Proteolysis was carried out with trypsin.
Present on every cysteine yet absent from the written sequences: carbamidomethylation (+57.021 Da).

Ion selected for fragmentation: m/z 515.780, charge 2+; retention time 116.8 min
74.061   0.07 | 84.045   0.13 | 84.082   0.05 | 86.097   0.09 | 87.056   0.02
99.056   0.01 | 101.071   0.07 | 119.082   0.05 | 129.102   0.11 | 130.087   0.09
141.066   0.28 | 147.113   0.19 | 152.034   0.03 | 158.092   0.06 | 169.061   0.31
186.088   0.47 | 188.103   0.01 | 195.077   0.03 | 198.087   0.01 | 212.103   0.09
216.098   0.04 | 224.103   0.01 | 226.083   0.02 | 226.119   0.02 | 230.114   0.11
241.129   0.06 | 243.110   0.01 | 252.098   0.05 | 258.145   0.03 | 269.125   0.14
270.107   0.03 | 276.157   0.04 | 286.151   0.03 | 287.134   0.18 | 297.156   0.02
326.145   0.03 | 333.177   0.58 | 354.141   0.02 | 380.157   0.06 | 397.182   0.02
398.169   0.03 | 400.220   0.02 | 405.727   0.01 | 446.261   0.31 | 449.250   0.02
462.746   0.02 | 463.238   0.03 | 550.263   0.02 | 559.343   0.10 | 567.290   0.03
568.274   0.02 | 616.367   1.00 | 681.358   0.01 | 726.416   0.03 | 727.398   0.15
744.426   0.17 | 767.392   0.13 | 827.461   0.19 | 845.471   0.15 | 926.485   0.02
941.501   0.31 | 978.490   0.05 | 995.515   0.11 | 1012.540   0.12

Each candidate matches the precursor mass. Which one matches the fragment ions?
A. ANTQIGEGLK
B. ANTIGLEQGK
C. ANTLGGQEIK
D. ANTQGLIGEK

Choice D (ANTQGLIGEK). Matched fragment ions of the b and y series: 7 for A, 6 for B, 6 for C and 10 for D.

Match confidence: 99%
Interpreted peaks: y6 (616.367), y3 (333.177), b2 (186.088), y4 (446.261), y9-18 (941.501), b2-17 (169.061), y8-18 (827.461), y1 (147.113), b3 (287.134), y7 (744.426), y8 (845.471), y7-17 (727.398), b3-18 (269.125), imm(E-18) (84.045), int(TQ) (230.114), y1-18 (129.102), y5 (559.343), y1-17 (130.087), imm(L/I) (86.097), int(TQ-18) (212.103), imm(Q) (101.071), imm(T) (74.061), a2 (158.092), imm(K-17) (84.082), y2 (276.157), int(NT) (216.098), b4-17 (398.169), b3-17 (270.107), y7-18 (726.416), y2-18 (258.145), b6-18 (567.290), b4-18 (397.182), b6-17 (568.274), imm(N) (87.056), int(TQGL) (400.220), int(NT-18) (198.087), b7-17 (681.358), int(NT-28) (188.103)